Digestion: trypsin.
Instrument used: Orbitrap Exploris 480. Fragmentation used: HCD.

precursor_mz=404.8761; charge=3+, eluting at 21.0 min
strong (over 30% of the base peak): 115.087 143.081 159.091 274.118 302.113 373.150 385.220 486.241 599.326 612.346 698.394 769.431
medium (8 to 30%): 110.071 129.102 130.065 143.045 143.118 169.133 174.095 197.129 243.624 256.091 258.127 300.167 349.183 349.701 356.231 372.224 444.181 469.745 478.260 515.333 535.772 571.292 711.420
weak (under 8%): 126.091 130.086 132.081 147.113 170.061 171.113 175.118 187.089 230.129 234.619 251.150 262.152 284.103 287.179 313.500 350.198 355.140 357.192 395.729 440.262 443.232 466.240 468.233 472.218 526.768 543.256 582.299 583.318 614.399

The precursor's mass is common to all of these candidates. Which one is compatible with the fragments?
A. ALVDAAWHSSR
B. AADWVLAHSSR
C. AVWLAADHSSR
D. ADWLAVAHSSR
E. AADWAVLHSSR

The peptide is AADWAVLHSSR (E).

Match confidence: secure, 99%
Peak labels: 110.071 is imm H; 115.087 is a2; 143.081 is b2; 143.118 is int(AV-CO); 159.091 is imm W; 171.113 is int(AV); 175.118 is y1; 234.619 is y4-H2O^2+; 243.624 is y4^2+; 251.150 is int(LH); 262.152 is y2; 274.118 is int(DW-CO); 300.167 is y5^2+; 302.113 is int(DW); 349.183 is y3; 349.701 is y6^2+; 357.192 is int(WAV); 373.150 is int(ADW); 385.220 is y7^2+; 468.233 is y4-H2O; 469.745 is y8-NH3^2+; 472.218 is int(DWAV); 478.260 is y8^2+; 486.241 is y4; 526.768 is y9-H2O^2+; 535.772 is y9^2+; 571.292 is y10^2+; 582.299 is y5-NH3; 599.326 is y5; 698.394 is y6; 769.431 is y7